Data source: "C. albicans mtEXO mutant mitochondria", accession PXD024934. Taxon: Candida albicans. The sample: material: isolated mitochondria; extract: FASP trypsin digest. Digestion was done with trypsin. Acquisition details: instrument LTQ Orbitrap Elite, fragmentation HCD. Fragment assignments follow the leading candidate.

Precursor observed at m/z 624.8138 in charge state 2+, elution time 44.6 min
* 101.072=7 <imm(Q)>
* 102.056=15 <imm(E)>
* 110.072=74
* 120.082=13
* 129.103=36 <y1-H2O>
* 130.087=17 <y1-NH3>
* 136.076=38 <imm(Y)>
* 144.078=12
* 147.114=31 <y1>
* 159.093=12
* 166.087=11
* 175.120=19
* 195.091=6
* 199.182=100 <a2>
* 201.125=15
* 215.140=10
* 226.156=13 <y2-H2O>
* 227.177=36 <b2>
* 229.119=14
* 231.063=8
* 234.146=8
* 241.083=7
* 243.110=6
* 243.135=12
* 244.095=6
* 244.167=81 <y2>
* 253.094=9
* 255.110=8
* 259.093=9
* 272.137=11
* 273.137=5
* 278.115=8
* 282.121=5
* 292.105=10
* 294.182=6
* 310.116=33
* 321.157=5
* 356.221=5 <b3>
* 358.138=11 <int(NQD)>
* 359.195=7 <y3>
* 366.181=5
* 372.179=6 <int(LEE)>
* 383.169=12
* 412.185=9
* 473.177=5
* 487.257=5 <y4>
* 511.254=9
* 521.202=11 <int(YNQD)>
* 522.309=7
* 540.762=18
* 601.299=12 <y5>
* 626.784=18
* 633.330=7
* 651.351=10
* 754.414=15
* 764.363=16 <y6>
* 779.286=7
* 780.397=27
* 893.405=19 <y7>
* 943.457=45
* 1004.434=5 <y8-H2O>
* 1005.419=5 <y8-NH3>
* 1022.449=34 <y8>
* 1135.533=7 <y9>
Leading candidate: LLEEYNQDPK 99%
Elemental formula: C55H85N13O20; Theoretical neutral mass: 1247.6034 Da; Explained intensity: 49%; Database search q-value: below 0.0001; Protein: Carbonic anhydrase (NCE103, Q5AJ71); Protein's organism: Candida albicans; Neutral mass: 1247.613 Da